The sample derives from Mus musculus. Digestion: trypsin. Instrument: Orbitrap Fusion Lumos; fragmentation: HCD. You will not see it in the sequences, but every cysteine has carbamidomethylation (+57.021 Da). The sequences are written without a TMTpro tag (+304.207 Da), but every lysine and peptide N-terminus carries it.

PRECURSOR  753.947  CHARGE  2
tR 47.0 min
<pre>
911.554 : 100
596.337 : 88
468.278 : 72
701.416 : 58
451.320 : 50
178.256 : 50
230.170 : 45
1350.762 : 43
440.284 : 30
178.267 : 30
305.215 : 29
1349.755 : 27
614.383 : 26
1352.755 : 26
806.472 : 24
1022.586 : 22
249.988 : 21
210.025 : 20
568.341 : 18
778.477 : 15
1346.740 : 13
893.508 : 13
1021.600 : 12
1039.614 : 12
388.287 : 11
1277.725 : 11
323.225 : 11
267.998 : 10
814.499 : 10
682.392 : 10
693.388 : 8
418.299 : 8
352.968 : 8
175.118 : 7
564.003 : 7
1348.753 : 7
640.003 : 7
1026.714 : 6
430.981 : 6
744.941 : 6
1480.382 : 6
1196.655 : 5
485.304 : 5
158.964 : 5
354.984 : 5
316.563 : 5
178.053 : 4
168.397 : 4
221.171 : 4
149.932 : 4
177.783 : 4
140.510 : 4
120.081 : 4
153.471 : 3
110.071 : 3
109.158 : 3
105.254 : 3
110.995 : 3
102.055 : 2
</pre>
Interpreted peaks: 305.22 is cleaved tag, 440.28 is a1, 451.32 is y1, 468.28 is b1, 568.34 is a2, 596.34 is b2, 614.38 is y2, 693.39 is b3, 701.42 is y3, 744.94 is prec-H2O 2+, 778.48 is a4, 806.47 is b4, 814.50 is y4, 893.51 is b5, 911.55 is y5, 1021.60 is y6-H2O, 1022.59 is y6-NH3, 1039.61 is y6
Possible peptides:
1. YQPISYK	0.99
PTMs: only the fixed ones
Monoisotopic mass: 1505.8739 Da
Cleavages seen: 6 of 6
Stretches of unproven order: none